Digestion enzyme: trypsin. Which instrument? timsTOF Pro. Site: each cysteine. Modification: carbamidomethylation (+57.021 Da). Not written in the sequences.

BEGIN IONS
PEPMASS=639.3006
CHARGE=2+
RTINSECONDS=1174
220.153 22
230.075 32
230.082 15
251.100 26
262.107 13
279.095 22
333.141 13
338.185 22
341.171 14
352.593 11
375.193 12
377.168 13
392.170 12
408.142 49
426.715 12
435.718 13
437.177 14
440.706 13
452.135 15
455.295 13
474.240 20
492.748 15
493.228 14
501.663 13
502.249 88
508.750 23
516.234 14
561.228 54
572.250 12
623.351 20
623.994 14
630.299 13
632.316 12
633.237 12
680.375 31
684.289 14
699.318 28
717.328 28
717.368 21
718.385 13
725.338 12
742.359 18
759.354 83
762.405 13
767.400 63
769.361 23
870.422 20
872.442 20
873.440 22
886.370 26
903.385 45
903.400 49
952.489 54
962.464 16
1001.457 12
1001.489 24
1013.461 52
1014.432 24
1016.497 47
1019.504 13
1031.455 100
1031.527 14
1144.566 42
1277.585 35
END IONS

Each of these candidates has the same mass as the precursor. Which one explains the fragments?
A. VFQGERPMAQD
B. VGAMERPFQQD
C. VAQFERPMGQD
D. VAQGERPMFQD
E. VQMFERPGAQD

A

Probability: 99%
Assigned peaks:
y2 262.107
y3 333.141
b9(2+) 508.750
y9(2+) 516.234
y5 561.228
p-H2O(2+) 630.299
y6-H2O 699.318
y6 717.328
b6 717.368
y8-NH3 886.370
y8 903.400
y9-H2O 1013.461
y9-NH3 1014.432
b9 1016.497
y9 1031.455
b10 1144.566